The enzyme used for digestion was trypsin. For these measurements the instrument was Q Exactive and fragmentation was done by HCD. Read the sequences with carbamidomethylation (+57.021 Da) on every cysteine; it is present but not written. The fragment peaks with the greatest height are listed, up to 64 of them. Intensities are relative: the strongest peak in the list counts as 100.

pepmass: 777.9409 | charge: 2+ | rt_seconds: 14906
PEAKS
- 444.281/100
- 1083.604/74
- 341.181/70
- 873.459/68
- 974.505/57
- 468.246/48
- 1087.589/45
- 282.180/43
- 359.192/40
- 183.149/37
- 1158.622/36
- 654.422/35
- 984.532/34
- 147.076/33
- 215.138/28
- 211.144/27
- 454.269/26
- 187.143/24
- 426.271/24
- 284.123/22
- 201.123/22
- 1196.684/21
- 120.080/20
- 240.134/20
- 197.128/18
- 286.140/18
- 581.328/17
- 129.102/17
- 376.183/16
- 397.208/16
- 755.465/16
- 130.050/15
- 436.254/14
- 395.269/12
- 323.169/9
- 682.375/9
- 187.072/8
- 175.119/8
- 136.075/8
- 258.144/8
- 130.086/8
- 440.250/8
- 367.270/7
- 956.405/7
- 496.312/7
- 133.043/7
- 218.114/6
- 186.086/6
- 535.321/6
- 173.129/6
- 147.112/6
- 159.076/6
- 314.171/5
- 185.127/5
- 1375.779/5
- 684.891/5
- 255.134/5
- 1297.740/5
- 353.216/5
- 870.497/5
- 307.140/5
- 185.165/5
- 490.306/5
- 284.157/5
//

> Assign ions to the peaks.
147.112: y1 +K
444.281: y4 +PSL
654.422: y6 +PL
755.465: y7 +T
870.497: y8 +D
984.532: y9 +N
1083.604: y10 +V
1196.684: y11 +I
1297.740: y12 +T
258.144: b3 +GSL
359.192: b4 +T
129.102: y1-H2O
130.086: y1-NH3
426.271: y4-H2O
240.134: b3-H2O
341.181: b4-H2O
454.269: b5-H2O

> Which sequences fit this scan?
GSLTIVNDTPLPSLK
Estimated confidence: almost certain, 99%

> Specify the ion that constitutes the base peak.
mz=444.281; ion=y4; description=the last 4 residues (PSLK), charge 1+

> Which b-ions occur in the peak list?
b3 and b4.